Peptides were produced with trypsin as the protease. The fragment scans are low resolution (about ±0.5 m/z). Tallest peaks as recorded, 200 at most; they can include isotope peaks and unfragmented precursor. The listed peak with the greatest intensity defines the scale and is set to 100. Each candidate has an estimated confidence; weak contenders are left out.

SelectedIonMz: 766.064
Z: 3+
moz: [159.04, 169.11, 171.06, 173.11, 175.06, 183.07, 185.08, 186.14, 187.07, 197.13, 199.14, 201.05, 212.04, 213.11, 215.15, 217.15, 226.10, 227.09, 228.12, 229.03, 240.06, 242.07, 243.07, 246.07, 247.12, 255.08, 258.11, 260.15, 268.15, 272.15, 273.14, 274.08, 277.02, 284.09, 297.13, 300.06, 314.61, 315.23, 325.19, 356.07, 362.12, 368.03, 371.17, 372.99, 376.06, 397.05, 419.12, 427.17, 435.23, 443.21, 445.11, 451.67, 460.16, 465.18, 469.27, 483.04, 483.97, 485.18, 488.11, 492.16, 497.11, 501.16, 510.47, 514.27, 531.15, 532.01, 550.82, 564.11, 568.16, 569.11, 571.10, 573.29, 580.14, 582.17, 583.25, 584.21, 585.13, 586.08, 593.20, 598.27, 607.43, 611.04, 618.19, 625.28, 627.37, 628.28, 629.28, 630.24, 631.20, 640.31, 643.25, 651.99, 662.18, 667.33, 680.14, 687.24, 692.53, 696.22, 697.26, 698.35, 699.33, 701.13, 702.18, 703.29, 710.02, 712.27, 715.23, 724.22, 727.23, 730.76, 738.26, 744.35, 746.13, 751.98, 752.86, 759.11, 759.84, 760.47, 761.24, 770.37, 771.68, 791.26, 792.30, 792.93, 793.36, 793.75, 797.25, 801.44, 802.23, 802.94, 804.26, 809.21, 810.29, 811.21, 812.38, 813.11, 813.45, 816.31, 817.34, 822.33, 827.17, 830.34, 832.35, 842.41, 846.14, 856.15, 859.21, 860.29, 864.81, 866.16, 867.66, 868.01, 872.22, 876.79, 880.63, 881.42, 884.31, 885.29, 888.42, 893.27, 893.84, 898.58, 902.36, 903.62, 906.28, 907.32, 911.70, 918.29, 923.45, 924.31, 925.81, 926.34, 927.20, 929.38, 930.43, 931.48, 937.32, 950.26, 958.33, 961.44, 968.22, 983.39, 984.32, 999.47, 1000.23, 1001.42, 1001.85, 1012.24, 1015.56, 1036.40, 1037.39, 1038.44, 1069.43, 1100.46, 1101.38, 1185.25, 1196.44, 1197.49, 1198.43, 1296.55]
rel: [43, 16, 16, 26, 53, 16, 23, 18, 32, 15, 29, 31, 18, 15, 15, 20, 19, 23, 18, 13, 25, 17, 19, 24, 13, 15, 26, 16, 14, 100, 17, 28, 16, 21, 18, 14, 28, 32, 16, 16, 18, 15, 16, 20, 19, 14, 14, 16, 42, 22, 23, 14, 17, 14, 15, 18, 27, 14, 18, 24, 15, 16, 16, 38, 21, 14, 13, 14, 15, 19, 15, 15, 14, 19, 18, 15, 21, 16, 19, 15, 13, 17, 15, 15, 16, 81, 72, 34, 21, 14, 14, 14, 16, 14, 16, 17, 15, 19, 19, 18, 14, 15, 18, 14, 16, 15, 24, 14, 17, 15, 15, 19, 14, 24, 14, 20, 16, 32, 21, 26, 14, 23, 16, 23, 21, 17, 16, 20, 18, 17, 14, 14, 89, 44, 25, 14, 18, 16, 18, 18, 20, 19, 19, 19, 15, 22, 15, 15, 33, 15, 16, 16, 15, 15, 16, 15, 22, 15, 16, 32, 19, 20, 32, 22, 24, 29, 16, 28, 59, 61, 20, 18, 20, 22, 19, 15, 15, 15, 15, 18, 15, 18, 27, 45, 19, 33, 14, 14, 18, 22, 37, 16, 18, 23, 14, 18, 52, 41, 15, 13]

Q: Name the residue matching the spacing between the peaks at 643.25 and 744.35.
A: The two peaks differ by 101.10; this matches threonine (T), residue mass 101.05.

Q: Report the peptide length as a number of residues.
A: Number of residues: 20.

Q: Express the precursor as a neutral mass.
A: Subtract 1.00728 from the m/z and multiply the result by 3: 2295.170 Da.

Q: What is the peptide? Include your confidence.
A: EQLKSGTASVVC(+57.02)LLNNFYPR
ID confidence: high
Runners-up: none

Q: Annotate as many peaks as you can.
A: y1 (175.06), b2-H2O (240.06), b2 (258.11), y2 (272.15), b3 (371.17), y3 (435.23), b10++ (501.16), b11++ (550.82), y4 (582.17), b6-H2O (625.28), b6 (643.25), y5 (696.22), b7 (744.35), y6 (810.29), y6 13C (811.21), b9 (902.36), y7 (923.45), b10 (1001.42), y8 (1036.40), b11 (1100.46), b11 13C (1101.38), y9 (1196.44), y9 13C (1197.49)

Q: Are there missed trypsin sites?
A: Yes: after K4 (1 in all).